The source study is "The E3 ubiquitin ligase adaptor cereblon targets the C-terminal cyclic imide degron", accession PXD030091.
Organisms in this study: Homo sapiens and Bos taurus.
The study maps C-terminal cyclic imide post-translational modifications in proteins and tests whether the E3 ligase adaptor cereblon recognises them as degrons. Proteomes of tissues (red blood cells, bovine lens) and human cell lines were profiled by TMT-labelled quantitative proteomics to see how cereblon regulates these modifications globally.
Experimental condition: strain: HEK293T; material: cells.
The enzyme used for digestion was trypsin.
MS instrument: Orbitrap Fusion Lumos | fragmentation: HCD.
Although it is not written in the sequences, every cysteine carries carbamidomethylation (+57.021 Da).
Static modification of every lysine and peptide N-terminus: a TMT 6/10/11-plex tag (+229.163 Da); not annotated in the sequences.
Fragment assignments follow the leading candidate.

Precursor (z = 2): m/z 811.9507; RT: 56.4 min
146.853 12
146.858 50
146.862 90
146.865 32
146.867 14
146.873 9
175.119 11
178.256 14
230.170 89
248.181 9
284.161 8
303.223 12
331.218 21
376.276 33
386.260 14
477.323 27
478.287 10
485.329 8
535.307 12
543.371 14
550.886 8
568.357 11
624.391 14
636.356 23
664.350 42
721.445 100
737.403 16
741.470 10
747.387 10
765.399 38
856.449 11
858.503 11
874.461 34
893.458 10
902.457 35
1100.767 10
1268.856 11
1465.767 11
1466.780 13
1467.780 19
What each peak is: 376.276: y1 +K; 477.323: y2 +T; 624.391: y3 +F; 721.445: y4 +P; 858.503: y5 +H; 331.218: b1 +T; 478.287: b2 +F; 535.307: b3 +G; 664.350: b4 +E; 765.399: b5 +T; 902.457: b6 +H; 747.387: b5-H2O; 303.223: a1; 636.356: a4; 737.403: a5; 874.461: a6; 230.170: whole tag
Hits:
* TFGETHPFTK	99%
Molecular formula: C70[13C]8H117N15[15N]2O20
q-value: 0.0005
Precursor neutral mass: 1621.887 Da
Residues whose order the peaks leave open: none